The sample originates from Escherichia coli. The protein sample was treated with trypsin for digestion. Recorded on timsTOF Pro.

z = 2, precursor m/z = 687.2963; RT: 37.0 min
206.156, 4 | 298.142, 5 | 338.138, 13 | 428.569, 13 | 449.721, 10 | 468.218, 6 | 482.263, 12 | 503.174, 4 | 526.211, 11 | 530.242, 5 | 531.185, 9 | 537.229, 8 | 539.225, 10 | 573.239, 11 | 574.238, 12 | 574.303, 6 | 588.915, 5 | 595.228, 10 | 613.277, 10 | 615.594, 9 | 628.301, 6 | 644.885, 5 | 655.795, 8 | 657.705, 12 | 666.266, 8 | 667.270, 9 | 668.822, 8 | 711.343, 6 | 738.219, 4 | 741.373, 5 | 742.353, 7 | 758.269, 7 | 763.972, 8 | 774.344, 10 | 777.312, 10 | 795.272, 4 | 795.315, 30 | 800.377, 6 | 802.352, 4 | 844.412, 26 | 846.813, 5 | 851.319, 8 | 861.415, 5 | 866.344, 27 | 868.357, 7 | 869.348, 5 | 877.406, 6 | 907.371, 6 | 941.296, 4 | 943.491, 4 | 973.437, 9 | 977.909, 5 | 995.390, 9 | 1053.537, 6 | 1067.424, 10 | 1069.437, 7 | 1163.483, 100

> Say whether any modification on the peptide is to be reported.
Yes: cyclisation to pyroglutamate on the N-terminus and oxidation on M9.

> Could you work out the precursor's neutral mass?
With 1.00728 as the proton mass, (m/z − 1.00728) × 2 = 1372.578 Da.

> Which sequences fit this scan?
[Gln->pyro-Glu]-QVPAEAEEM[Oxidation]GGEK
Chance of being right: 0.99
Lower-ranked matches: none close

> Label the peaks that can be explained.
ion	m/z
y5	537.229
y11-H2O^2+	573.239
y6	666.266
y7-H2O	777.312
y7	795.315
y8-CH4SO	802.352
y8	866.344
y9	995.390
y11	1163.483